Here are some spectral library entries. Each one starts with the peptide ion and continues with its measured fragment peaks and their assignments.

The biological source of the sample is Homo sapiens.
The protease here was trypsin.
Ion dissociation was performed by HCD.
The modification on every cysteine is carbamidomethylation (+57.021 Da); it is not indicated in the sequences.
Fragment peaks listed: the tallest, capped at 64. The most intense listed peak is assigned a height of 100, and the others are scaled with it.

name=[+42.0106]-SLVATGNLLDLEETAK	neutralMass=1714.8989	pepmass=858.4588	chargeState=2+
243.134 100 "b2"
898.533 76
215.139 74 "a2"
1374.707 68 "y13"
1202.629 58 "y11"
1303.680 56 "y12"
918.479 47 "y8"
342.202 45 "b3"
805.393 29 "y7"
225.123 28 "b2-H2O"
690.369 28 "y6"
461.272 22
1145.607 20 "y10"
136.076 19
324.191 12 "b3-H2O"
1031.549 11 "y9"
969.573 10
413.238 10 "b4"
449.771 9
1429.500 9
971.591 9
448.238 8 "y4"
319.196 8 "y3"
201.123 8 "y2-NH3"
1126.562 8
1040.641 8
213.159 8 "int LV"
577.283 8 "y5"
185.164 8 "int LV-CO"
1367.692 8
120.081 8
1128.566 7 "y10-NH3"
708.430 7
496.278 7 "b5-H2O"
1197.809 6
766.884 6
313.024 6
574.345 5
300.190 5
374.896 5
243.479 5
171.113 5 "int VA"
416.090 5
147.113 5 "y1"
218.151 5 "y2"
197.129 4
155.081 4 "int AT-H2O"
271.839 4
173.092 4 "int AT"
169.098 4
207.114 4
129.103 4 "y1-H2O"
Confidence: 99%

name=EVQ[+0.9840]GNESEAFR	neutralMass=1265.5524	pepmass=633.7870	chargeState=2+
201.123 100 "a2"
609.301 41 "y5"
183.113 38
175.119 32 "y1"
1038.453 29 "y9"
738.347 26 "y6"
852.387 22 "y7"
393.221 21 "y3"
522.265 20 "y4"
909.394 18 "y8"
1039.431 16
129.102 15
136.076 15
322.187 14 "y2"
519.725 14 "y9++"
102.055 12 "a1"
511.214 12 "b5-H2O"
172.071 12 "int GN"
229.118 11 "b2"
211.107 7 "b2-H2O"
540.735 7
110.071 7
187.071 6 "int Q[+0.9840]G"
720.325 6 "y6-H2O"
147.113 6
625.286 6
739.339 6
159.091 6
127.050 6
120.081 5 "immonium F"
624.802 5
304.161 5
1020.430 5 "y9-H2O"
582.256 5
288.204 5
437.686 5
540.235 4
169.061 4
175.086 4
305.155 4 "y5++"
201.104 4
369.176 4
616.347 4
358.144 4
953.465 4
493.207 4
845.650 4
738.460 4
301.114 4 "int Q[+0.9840]GN"
801.370 4
243.135 4
952.798 3
852.529 3
130.087 3
706.349 3
159.077 3 "int Q[+0.9840]G-CO"
230.773 3
215.140 3
257.096 3
197.129 3
284.556 3
195.113 3
130.065 3
157.096 3
Confidence: 99%

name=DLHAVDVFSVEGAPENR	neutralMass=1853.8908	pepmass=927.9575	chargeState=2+
1319.624 100 "y12"
211.973 80
1418.690 71 "y13"
1105.527 69 "y10"
437.215 67 "b4"
515.258 60 "y4"
813.898 60 "y15++"
366.177 58 "b3"
1489.726 52 "y14"
750.379 47 "b7"
958.461 46 "y9"
536.283 46 "b5"
651.310 43 "b6"
643.318 39 "y6"
110.072 34 "immonium H"
1340.643 31 "b13"
1204.595 31 "y11"
772.359 29 "y7"
897.447 20 "b8"
304.283 12
919.445 12 "precursor-NH3++"
210.026 12
1258.642 11
209.104 11 "int HA"
1065.532 10 "b10-H2O"
966.460 8 "b9-H2O"
508.289 8 "a5"
1212.591 8 "b11"
586.294 8 "y5"
134.994 8
1307.316 7
211.996 7
1287.408 7
1749.574 7
347.772 7
211.983 7
1567.256 7
838.278 7
211.968 7
289.162 6 "y2"
960.741 6
453.363 6
1066.443 6
371.714 6
519.328 6
287.987 6
635.352 6
713.917 6
802.988 6
181.273 6
474.542 6
150.296 6
203.682 6
439.049 6
164.525 5
489.078 5
507.646 5
463.622 5
196.338 5
329.911 5
127.388 5
150.258 5
100.791 5
172.750 4
Confidence: 99%